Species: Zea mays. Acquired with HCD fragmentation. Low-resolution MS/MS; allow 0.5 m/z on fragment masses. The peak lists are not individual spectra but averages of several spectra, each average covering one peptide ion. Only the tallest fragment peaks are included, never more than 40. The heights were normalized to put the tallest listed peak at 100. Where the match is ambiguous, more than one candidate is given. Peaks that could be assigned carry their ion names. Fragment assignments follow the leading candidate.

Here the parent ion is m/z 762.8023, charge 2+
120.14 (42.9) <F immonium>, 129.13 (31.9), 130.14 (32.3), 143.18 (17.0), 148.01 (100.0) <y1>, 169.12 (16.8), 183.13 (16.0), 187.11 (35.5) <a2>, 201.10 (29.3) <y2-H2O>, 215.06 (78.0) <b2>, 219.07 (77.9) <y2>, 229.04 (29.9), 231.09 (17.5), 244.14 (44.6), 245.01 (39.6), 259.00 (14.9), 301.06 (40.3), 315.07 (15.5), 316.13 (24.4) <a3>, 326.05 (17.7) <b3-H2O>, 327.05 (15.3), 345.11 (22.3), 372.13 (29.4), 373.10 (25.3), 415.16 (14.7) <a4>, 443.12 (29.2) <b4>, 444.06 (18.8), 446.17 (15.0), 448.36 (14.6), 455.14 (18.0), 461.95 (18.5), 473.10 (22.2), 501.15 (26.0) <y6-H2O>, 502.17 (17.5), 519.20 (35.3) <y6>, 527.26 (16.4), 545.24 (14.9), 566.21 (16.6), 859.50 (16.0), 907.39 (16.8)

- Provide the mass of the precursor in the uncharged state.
  1523.590 Da, where the mass equals 2 times (m/z − 1.00728).

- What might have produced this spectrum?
  VDEVEDDGFGAGDAE
Assignment confidence: 99%

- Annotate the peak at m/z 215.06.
  The annotation at m/z 215.06 is b2, which stands for the first 2 residues (VD), charge 1+.

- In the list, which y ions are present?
  y1, y2 and y6.

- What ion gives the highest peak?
  mz=148.01; ion=y1; description=the last residue (E), charge 1+

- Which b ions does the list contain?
  b2 and b4.